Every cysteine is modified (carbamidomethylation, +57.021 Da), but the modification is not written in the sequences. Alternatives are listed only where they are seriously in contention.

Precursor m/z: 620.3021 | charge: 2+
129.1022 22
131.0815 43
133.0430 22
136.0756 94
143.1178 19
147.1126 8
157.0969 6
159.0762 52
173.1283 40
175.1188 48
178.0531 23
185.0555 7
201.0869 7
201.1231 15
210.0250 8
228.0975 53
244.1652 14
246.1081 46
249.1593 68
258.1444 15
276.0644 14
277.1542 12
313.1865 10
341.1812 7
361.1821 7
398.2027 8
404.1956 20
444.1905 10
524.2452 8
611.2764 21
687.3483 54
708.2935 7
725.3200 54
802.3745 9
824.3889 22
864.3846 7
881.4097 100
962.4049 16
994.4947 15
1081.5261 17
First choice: SASLGVNSYADR, 99%
PTMs: none
Molecular formula: C51H82N16O20
Calculated monoisotopic mass: 1238.5891 Da
Precursor mass error: +0.4 ppm
Bonds covered: 9 of 11
Precursor neutral mass: 1238.590 Da
Ions assigned:
ion	m/z
y(1)	175.1188
y(3)	361.1821
y(4)	524.2452
y(5)	611.2764
y(6)	725.3200
y(7)	824.3889
y(8)	881.4097
y(9)	994.4947
y(10)	1081.5261
b(2)	159.0762
b(3)	246.1081
y(6)-NH3	708.2935
y(8)-NH3	864.3846
b(3)-H2O	228.0975
b(4)-H2O	341.1812
b(5)-H2O	398.2027
a(2)	131.0815
int GV-CO	129.1022
int GV	157.0969
int SL-CO	173.1283
int SL	201.1231
int SLG	258.1444
immonium Y	136.0756

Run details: The specimen is from Macrostomum lignano. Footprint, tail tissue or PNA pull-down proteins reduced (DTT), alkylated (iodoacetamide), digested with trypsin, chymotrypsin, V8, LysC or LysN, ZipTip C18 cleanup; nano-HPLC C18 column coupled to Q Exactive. Experimental condition: strain: DV1; material: adhesive footprints. Proteolysis was carried out with trypsin. Data were collected with HCD fragmentation on Q Exactive.